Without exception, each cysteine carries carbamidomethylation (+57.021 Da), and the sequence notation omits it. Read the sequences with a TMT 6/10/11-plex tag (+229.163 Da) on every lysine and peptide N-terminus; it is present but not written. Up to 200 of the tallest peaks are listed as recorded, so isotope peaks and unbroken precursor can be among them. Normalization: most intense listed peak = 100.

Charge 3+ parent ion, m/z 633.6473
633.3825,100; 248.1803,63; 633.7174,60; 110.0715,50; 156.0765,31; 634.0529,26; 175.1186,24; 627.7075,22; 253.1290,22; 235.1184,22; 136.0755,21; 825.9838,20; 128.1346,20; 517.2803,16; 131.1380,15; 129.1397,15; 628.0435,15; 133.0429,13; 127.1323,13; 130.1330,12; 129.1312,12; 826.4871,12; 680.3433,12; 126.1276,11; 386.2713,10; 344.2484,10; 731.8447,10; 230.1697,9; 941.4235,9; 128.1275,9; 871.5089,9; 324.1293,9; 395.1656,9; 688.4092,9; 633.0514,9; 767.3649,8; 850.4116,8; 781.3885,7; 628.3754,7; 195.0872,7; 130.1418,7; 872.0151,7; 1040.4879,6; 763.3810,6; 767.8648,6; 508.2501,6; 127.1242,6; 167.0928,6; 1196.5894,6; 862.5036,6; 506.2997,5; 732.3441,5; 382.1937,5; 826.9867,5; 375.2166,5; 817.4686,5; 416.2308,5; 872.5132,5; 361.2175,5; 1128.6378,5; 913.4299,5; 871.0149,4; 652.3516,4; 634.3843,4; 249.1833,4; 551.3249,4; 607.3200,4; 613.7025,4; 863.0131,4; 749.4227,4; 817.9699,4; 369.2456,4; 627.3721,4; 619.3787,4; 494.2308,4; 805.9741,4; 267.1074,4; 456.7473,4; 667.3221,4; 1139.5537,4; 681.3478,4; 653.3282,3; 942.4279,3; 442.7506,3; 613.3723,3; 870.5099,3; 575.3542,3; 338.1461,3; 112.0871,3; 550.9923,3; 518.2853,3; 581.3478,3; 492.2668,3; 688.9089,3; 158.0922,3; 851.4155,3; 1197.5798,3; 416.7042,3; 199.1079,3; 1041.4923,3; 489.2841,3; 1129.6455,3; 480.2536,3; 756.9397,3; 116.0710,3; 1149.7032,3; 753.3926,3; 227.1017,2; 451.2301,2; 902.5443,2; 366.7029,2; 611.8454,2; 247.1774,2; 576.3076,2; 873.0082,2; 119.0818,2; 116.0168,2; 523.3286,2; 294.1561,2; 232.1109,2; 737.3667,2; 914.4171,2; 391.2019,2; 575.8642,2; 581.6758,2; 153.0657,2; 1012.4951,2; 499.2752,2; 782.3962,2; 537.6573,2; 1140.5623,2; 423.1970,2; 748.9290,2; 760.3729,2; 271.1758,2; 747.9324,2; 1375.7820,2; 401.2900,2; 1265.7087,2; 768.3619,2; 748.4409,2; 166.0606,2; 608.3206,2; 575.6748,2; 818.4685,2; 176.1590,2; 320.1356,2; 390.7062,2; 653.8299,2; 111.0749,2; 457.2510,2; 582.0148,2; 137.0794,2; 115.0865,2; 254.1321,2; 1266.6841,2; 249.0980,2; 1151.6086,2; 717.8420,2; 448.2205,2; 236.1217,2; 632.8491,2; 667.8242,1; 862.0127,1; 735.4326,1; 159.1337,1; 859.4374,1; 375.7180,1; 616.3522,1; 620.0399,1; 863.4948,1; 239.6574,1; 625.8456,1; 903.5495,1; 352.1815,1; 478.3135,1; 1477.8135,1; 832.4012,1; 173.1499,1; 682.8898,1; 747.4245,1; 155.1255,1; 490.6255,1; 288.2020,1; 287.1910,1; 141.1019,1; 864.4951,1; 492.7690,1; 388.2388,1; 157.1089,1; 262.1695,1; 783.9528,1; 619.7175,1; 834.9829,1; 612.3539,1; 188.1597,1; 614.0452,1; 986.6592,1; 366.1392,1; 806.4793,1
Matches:
1. GETYTCVVGHEALPH (99%)
Elemental formula: C80[13C]4H128N21[15N]O26S | Theoretical neutral mass: 1897.9195 Da | Mass error: +0.3 ppm | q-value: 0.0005 | Order not fixed by the main ion series: none
Peak identities: 110.0715 is imm(H), 111.0749 is imm(H) isotope, 126.1276 is tag reporter, 127.1242 is tag reporter, 127.1323 is tag reporter, 128.1275 is tag reporter, 128.1346 is tag reporter, 129.1312 is tag reporter, 129.1397 is tag reporter, 130.1330 is tag reporter, 130.1418 is tag reporter, 131.1380 is tag reporter, 133.0429 is imm(C(cam)), 136.0755 is imm(Y), 137.0794 is imm(Y) isotope, 156.0765 is y1, 230.1697 is tag ion, 235.1184 is y2-H2O, 236.1217 is y2-H2O isotope, 253.1290 is y2, 254.1321 is y2 isotope, 287.1910 is b1, 294.1561 is int VGH, 320.1356 is int HEA-H2O, 324.1293 is int GHE, 338.1461 is int HEA, 352.1815 is y6++, 388.2388 is a2, 395.1656 is int GHEA, 416.2308 is b2, 423.1970 is int VGHE, 451.2301 is int HEAL, 489.2841 is a3, 499.2752 is b3-H2O, 517.2803 is b3, 518.2853 is b3 isotope, 652.3516 is a4, 667.3221 is b10++, 667.8242 is b10++ isotope, 680.3433 is b4, 681.3478 is b4 isotope, 731.8447 is b11++, 732.3441 is b11++ isotope, 753.3926 is a5, 760.3729 is y7, 763.3810 is b5-H2O, 767.3649 is b12++, 767.8648 is b12++ isotope, 768.3619 is b12++ 2nd isotope, 781.3885 is b5, 782.3962 is b5 isotope, 859.4374 is y8, 913.4299 is a6, 941.4235 is b6, 942.4279 is b6 isotope, 1012.4951 is a7, 1040.4879 is b7, 1041.4923 is b7 isotope, 1139.5537 is b8, 1140.5623 is b8 isotope, 1196.5894 is b9

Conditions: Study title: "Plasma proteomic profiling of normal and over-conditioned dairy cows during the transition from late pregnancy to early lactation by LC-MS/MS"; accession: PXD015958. Sample from Bos taurus. Recorded for this sample: strain: Holstein; material: blood plasma. Proteins were proteolysed with trypsin. Recorded on Q Exactive Plus.